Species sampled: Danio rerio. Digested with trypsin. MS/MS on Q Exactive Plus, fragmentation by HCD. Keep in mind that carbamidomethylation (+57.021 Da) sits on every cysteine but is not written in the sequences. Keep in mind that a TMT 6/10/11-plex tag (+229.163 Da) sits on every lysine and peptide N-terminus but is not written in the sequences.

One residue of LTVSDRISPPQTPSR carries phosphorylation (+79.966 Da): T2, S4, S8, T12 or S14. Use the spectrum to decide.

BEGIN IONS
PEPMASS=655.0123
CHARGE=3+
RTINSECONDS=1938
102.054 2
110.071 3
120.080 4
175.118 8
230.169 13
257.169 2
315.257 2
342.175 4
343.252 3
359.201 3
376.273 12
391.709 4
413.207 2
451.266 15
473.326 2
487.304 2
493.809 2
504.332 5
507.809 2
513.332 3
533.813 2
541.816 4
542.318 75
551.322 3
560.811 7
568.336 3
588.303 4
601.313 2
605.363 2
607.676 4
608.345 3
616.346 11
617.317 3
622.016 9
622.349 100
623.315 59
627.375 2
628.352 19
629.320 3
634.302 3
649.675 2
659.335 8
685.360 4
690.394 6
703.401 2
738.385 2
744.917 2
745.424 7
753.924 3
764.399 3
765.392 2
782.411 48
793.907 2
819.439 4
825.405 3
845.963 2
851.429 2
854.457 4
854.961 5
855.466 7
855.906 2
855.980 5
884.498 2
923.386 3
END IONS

Judged by b(6)++ at 451.266, b(7)++ at 507.809 and b(5) at 745.424, the fit is to S8 and not to S4. Localization to S8 is in line with y(7)++ at 391.709, y(5) at 588.303 and y(7) at 782.411; localization to T12 is not. The assignment to S8 agrees with b(6)++ at 451.266, b(7)++ at 507.809 and b(5) at 745.424, while the assignment to T2 does not. Modified at S8: LTVSDRIS[Phospho]PPQTPSR.

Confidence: 0.99
Labelled peaks:
y(1)	175.118
y(3)	359.201
y(5)	588.303
y(6)	685.360
y(7)	782.411
y(7)++	391.709
b(1)	343.252
b(5)	745.424
b(6)++	451.266
b(7)++	507.809
b(13)++	851.429
y(3)-NH3	342.175
y(7)-H2O	764.399
y(7)-NH3	765.392
y(10)-H3PO4++	560.811
b(6)-NH3	884.498
b(8)-H3PO4++	542.318
b(11)-H3PO4++	703.401
b(12)-H3PO4++	753.924
b(12)-H2O++	793.907
b(14)-H3PO4++	845.963
a(1)	315.257
precursor-H3PO4+++	622.349
cleaved tag	230.169